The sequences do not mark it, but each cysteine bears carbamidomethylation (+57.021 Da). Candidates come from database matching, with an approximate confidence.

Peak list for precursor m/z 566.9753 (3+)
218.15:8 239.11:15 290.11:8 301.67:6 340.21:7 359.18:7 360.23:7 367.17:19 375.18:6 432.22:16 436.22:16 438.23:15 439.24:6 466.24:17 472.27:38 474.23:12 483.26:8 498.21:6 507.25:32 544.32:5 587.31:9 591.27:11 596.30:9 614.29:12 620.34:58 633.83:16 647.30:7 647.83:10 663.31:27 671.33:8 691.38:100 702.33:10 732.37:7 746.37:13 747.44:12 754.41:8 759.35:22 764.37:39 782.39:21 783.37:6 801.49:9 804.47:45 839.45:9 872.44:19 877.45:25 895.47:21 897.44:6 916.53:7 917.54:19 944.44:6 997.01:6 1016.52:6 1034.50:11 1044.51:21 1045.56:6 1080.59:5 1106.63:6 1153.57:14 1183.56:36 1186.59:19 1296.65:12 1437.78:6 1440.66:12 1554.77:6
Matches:
1. HTQVQSTLLALASMAK (confidence 0.99)
Modified residues: none
Calculated monoisotopic mass: 1697.9134 Da
Share of listed intensity explained: 48%
Observed mass: 1697.904 Da
Specificity: one end was not made by the enzyme
Assigned peaks:
218.15 8 y2
239.11 15 b2
290.11 8 none
301.67 6 y6-18(2+)
340.21 7 none
359.18 7 none
360.23 7 none
367.17 19 b3
375.18 6 none
432.22 16 none
436.22 16 y4
438.23 15 none
439.24 6 none
466.24 17 b4
472.27 38 none
474.23 12 none
483.26 8 none
498.21 6 none
507.25 32 y5
544.32 5 y11-18(2+)
587.31 9 none
591.27 11 none
596.30 9 none
614.29 12 none
620.34 58 y6
633.83 16 none
647.30 7 none
647.83 10 none
663.31 27 b6-18
671.33 8 none
691.38 100 y7
702.33 10 none
732.37 7 none
746.37 13 none
747.44 12 none
754.41 8 none
759.35 22 none
764.37 39 b7-18
782.39 21 b7
783.37 6 none
801.49 9 none
804.47 45 y8
839.45 9 none
872.44 19 none
877.45 25 b8-18
895.47 21 b8
897.44 6 none
916.53 7 none
917.54 19 y9
944.44 6 none
997.01 6 none
1016.52 6 none
1034.50 11 none
1044.51 21 none
1045.56 6 none
1080.59 5 none
1106.63 6 none
1153.57 14 none
1183.56 36 none
1186.59 19 none
1296.65 12 none
1437.78 6 none
1440.66 12 none
1554.77 6 none

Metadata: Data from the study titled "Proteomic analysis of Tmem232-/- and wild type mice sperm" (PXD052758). The sample was prepared from Mus musculus. The sample: material: sperm from caudal epididymis; time: 8 weeks old; multiplexed genotypes: Tmem232 knockout and wild type. Protein cleavage by trypsin. The mass spectrometer used for acquisition was timsTOF Pro. Where isotope peaks gave a fragment's charge, it was converted to its singly charged m/z.